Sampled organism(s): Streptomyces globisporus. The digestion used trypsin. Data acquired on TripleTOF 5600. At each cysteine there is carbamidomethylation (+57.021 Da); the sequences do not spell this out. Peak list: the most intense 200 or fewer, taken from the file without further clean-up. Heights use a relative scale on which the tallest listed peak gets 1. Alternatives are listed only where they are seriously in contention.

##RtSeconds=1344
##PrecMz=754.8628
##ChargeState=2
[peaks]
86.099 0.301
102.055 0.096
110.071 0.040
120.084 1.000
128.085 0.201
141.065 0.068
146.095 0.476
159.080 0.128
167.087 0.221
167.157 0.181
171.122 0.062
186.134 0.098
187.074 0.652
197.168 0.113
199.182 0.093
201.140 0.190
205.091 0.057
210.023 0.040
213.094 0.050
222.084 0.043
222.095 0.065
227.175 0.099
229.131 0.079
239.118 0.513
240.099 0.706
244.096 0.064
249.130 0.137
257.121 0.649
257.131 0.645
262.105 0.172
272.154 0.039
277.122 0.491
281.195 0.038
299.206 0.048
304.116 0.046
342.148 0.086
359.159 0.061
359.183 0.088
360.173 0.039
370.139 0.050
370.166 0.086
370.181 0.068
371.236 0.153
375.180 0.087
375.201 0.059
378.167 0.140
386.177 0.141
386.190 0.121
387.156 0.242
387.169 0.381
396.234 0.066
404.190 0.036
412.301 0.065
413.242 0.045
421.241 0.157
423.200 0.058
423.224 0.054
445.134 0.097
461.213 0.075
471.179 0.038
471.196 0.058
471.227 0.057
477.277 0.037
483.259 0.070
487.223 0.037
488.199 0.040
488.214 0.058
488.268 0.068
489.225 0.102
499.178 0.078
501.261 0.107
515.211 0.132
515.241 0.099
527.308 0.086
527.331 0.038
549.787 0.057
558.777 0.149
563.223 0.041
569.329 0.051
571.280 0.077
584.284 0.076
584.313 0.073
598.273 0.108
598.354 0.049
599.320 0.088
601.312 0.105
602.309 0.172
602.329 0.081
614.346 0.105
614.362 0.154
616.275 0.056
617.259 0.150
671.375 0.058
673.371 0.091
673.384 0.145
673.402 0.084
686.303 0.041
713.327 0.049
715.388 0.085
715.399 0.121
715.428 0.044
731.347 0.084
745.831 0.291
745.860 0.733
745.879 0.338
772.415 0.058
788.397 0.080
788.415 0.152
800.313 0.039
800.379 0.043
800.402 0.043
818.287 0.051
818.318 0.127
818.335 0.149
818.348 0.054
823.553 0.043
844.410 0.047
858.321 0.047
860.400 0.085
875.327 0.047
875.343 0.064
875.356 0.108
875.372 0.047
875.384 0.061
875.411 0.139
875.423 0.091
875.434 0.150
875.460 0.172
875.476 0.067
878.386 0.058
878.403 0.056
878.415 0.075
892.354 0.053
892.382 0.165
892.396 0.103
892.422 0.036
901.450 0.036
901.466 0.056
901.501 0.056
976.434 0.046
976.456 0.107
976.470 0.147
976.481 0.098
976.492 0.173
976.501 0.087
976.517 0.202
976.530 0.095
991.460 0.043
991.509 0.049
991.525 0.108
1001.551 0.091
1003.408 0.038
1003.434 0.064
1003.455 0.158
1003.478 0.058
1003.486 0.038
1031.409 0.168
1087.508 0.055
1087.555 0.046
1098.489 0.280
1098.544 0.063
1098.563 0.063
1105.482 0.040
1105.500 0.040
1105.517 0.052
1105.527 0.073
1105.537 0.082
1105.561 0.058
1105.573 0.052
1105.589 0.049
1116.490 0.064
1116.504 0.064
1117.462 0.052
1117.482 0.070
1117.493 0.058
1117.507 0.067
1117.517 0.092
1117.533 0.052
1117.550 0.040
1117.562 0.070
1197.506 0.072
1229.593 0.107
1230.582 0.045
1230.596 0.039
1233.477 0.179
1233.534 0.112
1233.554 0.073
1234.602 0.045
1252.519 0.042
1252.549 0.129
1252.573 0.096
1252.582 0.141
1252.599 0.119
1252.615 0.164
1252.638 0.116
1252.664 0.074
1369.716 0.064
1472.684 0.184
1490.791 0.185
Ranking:
#1 QQFETSDGKLLGEG 99%
Elemental formula: C64H101N17O25
Explained intensity: 30%
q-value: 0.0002
Source protein: ATP synthase subunit alpha (atpA, A0ABN8UT89)
Protein positions: 510-523
Measured neutral mass: 1507.711 Da
Peaks accounted for:
- 745.860: precursor-H2O++
- 240.099: b2-NH3
- 187.074: y2-H2O
- 257.121: b2
- 239.118: b2-H2O
- 387.169: b3-NH3
- 86.099: Imm-L/I
- 976.492: y10
- 262.105: y3
- 1003.455: b9-H2O
- 788.415: y8
- 875.434: y9
- 617.259: b5-NH3
- 558.777: b10-H2O++
- 818.335: b7-H2O
- 673.384: y7
- 386.177: b3-H2O
- 378.167: internal FET
- 386.190: y8-NH3++
- 1252.599: y12
- 875.356: b8-H2O
- 1229.593: b11-H2O
- 102.055: Imm-E
- 1117.517: b10-NH3
- 375.180: y4
- 1105.537: y11
- 229.131: a2
- 488.268: y5
- 244.096: y3-H2O
- 1116.504: b10-H2O
- 616.275: b5-H2O
- 1087.508: y11-H2O
- 598.354: y6-H2O
- 299.206: internal GKL
- 1234.602: y12-H2O
- 1230.596: b11-H2O iso1
- 404.190: b3